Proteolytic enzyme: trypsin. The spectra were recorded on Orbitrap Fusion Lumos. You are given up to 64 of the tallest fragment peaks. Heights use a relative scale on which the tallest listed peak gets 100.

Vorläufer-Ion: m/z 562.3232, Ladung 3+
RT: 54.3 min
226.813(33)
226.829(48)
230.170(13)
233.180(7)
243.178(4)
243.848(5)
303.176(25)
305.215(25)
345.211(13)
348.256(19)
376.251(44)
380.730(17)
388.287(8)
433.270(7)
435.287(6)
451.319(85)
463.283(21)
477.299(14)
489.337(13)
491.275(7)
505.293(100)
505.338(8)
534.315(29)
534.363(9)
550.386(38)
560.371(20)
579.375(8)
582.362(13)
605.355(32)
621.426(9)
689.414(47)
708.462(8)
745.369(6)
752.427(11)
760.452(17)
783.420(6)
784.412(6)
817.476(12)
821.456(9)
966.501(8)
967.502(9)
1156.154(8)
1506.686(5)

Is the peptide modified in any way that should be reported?
Yes, the peptide carries a TMTpro tag on the N-terminus, carbamidomethylation on C7 and a TMTpro tag on K11.

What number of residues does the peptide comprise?
A total of 11 residues.

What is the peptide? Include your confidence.
[TMTpro]-ALAEAGC[Carbamidomethyl]SAVK[TMTpro]
ID confidence: confident

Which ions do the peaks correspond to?
intact tag 305.215; a1 348.256; b1 376.251; y1 451.319; b2 489.337; y2 550.386; b3 560.371; y3 621.426; b4 689.414; y4 708.462; b5 760.452; b6 817.476

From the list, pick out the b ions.
b1, b2, b3, b4, b5 and b6.

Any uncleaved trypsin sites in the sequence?
It has none.